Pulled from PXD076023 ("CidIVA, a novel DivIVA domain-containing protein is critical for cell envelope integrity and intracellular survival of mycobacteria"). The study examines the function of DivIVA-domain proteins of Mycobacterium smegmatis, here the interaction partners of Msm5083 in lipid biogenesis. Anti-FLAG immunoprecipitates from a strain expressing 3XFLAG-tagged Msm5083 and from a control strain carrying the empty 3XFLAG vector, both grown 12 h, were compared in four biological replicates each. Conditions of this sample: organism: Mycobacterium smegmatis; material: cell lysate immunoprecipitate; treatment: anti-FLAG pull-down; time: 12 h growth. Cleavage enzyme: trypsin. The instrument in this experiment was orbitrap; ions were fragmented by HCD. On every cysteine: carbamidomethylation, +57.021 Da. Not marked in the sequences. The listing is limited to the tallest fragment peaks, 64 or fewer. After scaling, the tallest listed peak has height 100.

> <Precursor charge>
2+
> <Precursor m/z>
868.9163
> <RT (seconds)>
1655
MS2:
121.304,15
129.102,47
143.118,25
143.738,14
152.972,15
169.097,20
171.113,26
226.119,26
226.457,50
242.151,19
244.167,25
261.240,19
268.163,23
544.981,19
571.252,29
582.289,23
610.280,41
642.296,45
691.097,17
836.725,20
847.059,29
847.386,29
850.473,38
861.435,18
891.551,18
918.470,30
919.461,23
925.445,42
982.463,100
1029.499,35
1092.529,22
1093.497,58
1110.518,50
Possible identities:
1) GLANDGVQGPSVANYM(ox)K | strong, 90%
Modifications: oxidation on M16 | Backbone bonds with an ion: 7 of 16 | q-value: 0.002
Peak annotations: 129.10 = y1-H2O+; 143.12 = a2+; 171.11 = b2+; 242.15 = b3+; 571.25 = y4+; 610.28 = b7-NH3+; 642.30 = y5+; 918.47 = y9-CH4SO+; 925.45 = y8+; 982.46 = y9+; 1092.53 = y10-H2O+; 1093.50 = y10-NH3+; 1110.52 = y10+